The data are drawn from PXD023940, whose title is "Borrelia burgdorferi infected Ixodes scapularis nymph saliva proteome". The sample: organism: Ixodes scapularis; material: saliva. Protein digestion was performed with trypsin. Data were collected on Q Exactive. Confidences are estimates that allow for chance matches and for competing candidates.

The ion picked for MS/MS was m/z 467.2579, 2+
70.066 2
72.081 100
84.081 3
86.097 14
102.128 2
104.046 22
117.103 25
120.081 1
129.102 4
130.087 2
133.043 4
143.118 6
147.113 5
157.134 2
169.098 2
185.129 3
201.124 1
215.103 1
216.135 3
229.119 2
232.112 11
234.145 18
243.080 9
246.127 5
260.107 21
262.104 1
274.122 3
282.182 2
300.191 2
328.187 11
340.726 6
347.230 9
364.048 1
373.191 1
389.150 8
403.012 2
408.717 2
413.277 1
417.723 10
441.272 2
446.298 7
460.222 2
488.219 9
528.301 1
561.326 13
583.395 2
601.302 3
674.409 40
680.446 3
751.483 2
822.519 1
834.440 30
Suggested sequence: VC[Carbamidomethyl]LDVISK [0.99]
Formula: C40H72N10O13S
Cleavages seen: 7 of 7
Taxon: Ixodes scapularis
Residues the ladder does not order: none
Fragment annotation:
y1 +K	147.113
y2 +S	234.145
y3 +I	347.230
y4 +V	446.298
y5 +D	561.326
y6 +L	674.409
y7 +C[Carbamidomethyl]	834.440
y7^2	417.723
b2 +VC[Carbamidomethyl]	260.107
b3 +L	373.191
b4 +D	488.219
y1-H2O	129.102
y1-NH3	130.087
y2-H2O	216.135
y7-H2O^2	408.717
a2	232.112
a4	460.222
internal-IS	201.124
internal-DV	215.103
internal-LD	229.119
internal-C[Carbamidomethyl]L-CO	246.127
internal-C[Carbamidomethyl]L	274.122
internal-VIS-H2O	282.182
internal-VIS	300.191
internal-LDV	328.187
internal-C[Carbamidomethyl]LD	389.150
internal-LDVI	441.272
V immonium	72.081
K-NH3 immonium	84.081
L/I immonium	86.097
C(cam) immonium	133.043